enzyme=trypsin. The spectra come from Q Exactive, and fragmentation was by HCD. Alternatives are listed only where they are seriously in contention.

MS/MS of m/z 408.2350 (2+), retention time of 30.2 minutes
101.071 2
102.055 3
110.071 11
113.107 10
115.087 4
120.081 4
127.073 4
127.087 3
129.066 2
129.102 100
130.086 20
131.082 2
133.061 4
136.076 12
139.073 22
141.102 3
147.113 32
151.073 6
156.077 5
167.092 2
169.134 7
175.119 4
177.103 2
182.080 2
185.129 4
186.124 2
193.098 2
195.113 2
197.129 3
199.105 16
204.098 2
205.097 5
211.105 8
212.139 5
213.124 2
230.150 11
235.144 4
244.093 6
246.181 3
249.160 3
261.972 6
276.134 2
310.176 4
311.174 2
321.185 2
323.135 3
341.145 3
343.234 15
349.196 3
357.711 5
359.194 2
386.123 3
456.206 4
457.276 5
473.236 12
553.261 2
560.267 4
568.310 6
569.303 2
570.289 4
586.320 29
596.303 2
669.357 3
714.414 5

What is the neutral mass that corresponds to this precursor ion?
Neutral mass = 2 × (m/z − 1.00728) = 814.455 Da.

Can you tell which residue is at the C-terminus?
The residue is lysine (K).

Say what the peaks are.
147.11 (y1) | 246.18 (y2) | 343.23 (y3) | 457.28 (y4) | 586.32 (y5) | 714.41 (y6) | 357.71 (y6++) | 230.15 (b2) | 359.19 (b3) | 473.24 (b4) | 570.29 (b5) | 669.36 (b6) | 129.10 (y1-H2O) | 130.09 (y1-NH3) | 568.31 (y5-H2O) | 349.20 (y6-NH3++) | 212.14 (b2-H2O) | 213.12 (b2-NH3) | 456.21 (b4-NH3) | 553.26 (b5-NH3) | 311.17 (int NPV) | 323.14 (int ENP-H2O) | 341.15 (int ENP) | 102.06 (Imm-E)

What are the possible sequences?
TKENPVK
Reliability: 0.99

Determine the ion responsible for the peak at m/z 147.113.
You are looking at y1 at m/z 147.113, which corresponds to the last residue (K), charge 1+.

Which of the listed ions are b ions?
b2, b3, b4, b5 and b6.

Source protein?
Corneodesmosin (CDSN, Q15517), residues 325 to 331.